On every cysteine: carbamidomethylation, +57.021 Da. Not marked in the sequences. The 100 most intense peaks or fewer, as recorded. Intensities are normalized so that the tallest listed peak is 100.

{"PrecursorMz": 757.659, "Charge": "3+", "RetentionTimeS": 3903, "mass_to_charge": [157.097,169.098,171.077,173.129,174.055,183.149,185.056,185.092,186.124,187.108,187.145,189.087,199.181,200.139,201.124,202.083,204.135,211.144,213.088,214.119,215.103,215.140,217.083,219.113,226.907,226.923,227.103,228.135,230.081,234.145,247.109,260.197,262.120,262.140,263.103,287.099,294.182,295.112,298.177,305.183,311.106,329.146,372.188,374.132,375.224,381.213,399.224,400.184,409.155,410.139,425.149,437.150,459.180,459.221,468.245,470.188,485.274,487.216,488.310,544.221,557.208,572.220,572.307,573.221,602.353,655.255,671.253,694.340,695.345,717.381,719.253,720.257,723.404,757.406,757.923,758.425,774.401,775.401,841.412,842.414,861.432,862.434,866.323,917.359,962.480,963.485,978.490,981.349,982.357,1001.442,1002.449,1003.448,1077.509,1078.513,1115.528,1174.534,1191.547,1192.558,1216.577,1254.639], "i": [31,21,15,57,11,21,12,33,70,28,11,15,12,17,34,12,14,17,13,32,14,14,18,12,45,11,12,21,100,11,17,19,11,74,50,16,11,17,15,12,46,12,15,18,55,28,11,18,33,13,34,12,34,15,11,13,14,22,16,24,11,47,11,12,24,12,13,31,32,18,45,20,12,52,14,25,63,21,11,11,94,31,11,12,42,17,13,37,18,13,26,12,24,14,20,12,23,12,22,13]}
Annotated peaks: 247.11: b2-CH4SO | 262.14: y2 | 287.10: internal GDN | 311.11: b2 | 329.15: internal DVN | 374.13: internal SGDN | 375.22: y3 | 400.18: internal GDNI | 409.16: internal M[Oxidation]NF | 410.14: internal M[Oxidation]FD | 425.15: b3 | 488.31: y4 | 544.22: a4 | 557.21: internal FM[Oxidation]FD | 572.22: b4 | 573.22: b4 M+1 | 602.35: y5 | 655.26: b5-CH4SO | 717.38: y6 | 719.25: b5 | 720.26: b5 M+1 | 774.40: y7 | 775.40: y7 M+1 | 861.43: y8 | 862.43: y8 M+1 | 866.32: b6 | 962.48: y9 | 963.49: y9 M+1 | 981.35: b7 | 982.36: b7 M+1 | 1077.51: y10 | 1078.51: y10 M+1 | 1174.53: y11-NH3 | 1191.55: y11 | 1192.56: y11 M+1
Best match: YM[Oxidation]NFM[Oxidation]FDVNDTSGDNIIDK
Confidence: 99%
Other candidates: none
Modifications: oxidation on M2 and oxidation on M5; Formula: C97H143N23O36S2; Theoretical neutral mass: 2269.9508 Da; Explained intensity: 41%; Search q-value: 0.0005; Precursor neutral mass: 2269.955 Da; Order not fixed by the main ion series: Y1-M2, D18-K19

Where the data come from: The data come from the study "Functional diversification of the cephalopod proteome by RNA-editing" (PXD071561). The sample originates from Doryteuthis pealeii. Digestion: trypsin. Which instrument and fragmentation? Orbitrap Exploris 480 and HCD.